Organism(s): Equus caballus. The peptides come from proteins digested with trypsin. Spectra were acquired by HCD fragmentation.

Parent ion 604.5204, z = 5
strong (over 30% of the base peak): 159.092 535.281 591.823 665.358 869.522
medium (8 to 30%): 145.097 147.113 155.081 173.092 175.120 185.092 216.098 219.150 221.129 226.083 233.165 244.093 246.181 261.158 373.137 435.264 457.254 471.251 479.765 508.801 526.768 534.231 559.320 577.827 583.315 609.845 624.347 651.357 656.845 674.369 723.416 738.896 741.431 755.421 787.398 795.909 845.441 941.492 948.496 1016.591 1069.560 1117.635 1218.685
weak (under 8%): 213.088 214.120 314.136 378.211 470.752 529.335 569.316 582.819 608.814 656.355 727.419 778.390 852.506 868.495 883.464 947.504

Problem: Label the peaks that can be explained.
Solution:
147.11  y1 +K
246.18  y2 +V
529.34  y5 +PSV
869.52  y8 +PSR
435.26  y8^2
1016.59  y9 +F
508.80  y9^2
1117.64  y10 +T
559.32  y10^2
1218.69  y11 +T
609.85  y11^2
674.37  y12^2 +E
738.90  y13^2 +E
795.91  y14^2 +N
845.44  y15^2 +V
755.42  b7
378.21  b7^2
941.49  b8 +W
471.25  b8^2
1069.56  b9 +Q
535.28  b9^2
591.82  b10^2 +L
665.36  b11^2 +F
787.40  y14-NH3^2
526.77  b9-NH3^2
582.82  b10-H2O^2
583.32  b10-NH3^2
656.36  b11-H2O^2
656.85  b11-NH3^2
727.42  a7
185.09  int. PS
214.12  int. VN
216.10  int. SQ
226.08  int. NE-H2O
233.17  int. LF-CO
244.09  int. NE
261.16  int. LF
373.14  int. NEE
624.35  int. PSRPSV
159.09  Imm-W

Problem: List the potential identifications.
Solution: {"KSRPSQAWQLFVNEETTFPSRPSVVK": "confident, 99%"}

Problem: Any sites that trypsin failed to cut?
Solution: 1 missed, following K1.

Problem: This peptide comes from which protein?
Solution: Polymeric immunoglobulin receptor (PIGR, A0A9L0T780), residues 434 to 459.